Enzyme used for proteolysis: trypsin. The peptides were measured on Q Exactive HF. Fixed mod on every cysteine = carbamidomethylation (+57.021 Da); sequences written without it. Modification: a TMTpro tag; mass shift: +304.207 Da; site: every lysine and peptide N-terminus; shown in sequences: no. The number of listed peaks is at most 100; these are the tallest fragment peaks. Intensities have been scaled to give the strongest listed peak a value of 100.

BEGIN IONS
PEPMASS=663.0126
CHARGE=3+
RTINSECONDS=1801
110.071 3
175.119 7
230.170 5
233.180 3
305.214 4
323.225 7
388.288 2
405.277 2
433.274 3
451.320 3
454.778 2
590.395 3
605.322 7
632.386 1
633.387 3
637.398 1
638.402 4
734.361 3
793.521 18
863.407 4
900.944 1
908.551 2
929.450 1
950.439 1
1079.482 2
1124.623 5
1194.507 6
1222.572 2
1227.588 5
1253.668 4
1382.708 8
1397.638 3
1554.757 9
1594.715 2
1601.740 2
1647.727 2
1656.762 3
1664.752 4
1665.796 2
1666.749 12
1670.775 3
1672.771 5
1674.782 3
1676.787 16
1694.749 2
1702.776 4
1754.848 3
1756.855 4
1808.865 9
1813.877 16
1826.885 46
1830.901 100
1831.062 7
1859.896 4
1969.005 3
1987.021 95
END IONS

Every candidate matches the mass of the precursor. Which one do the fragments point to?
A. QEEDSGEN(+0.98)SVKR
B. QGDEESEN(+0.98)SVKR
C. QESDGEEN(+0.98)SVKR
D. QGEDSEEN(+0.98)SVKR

B, i.e. QGDEESEN(+0.98)SVKR. Ion types: b and y; matched: 9 for A, 15 for B, 9 for C and 11 for D.

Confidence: secure, 99%
Fragment ions: 175.119 is y1, 305.214 is whole tag, 405.277 is a1, 433.274 is b1, 454.778 is y5^2, 590.395 is y2-NH3, 605.322 is b3, 734.361 is b4, 793.521 is y4, 863.407 is b5, 908.551 is y5, 950.439 is b6, 1079.482 is b7, 1124.623 is y7, 1194.507 is b8, 1253.668 is y8, 1382.708 is y9, 1554.757 is y11, 1987.021 is parent